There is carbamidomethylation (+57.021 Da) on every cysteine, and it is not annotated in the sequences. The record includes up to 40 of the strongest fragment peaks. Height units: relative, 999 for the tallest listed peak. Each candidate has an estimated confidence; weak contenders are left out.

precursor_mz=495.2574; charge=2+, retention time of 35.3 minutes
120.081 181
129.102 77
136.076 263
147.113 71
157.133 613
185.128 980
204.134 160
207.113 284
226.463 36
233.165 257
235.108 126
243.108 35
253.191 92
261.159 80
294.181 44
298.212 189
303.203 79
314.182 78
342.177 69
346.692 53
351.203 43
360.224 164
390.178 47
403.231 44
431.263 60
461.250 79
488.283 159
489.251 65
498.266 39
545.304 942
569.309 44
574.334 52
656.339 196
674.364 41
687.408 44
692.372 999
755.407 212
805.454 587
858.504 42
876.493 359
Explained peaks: [(147.113, "y1 +K"), (294.181, "y2 +F"), (351.203, "y3 +G"), (498.266, "y4 +F"), (569.309, "y5 +A"), (656.339, "y6 +S"), (755.407, "y7 +V"), (235.108, "b2 +AY"), (129.102, "y1-H2O"), (207.113, "a2"), (120.081, "imm(F)"), (136.076, "imm(Y)")]
Top candidate: AYVSAFGFK
Certainty: 99%
Elemental formula: C49H68N10O12 | Calculated mass: 988.5018 Da | Bond coverage: 7 of 8 | Neutral mass: 988.500 Da
Another precursor seems to contribute: IALFGGAGVGK, charge 2, m/z 495.29; its peaks: b2 185.128, y2 204.134, b3 298.212, y3 303.203, y4 360.224, y5 431.263, y6 488.283, y7 545.304, y8 692.372, y9 805.454, y10 876.493

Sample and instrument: Recorded for this sample: organism: Mycobacterium smegmatis; material: cell lysate immunoprecipitate; treatment: anti-FLAG pull-down; time: 12 h growth. Proteolysis was carried out with trypsin. MS/MS on orbitrap, fragmentation by HCD.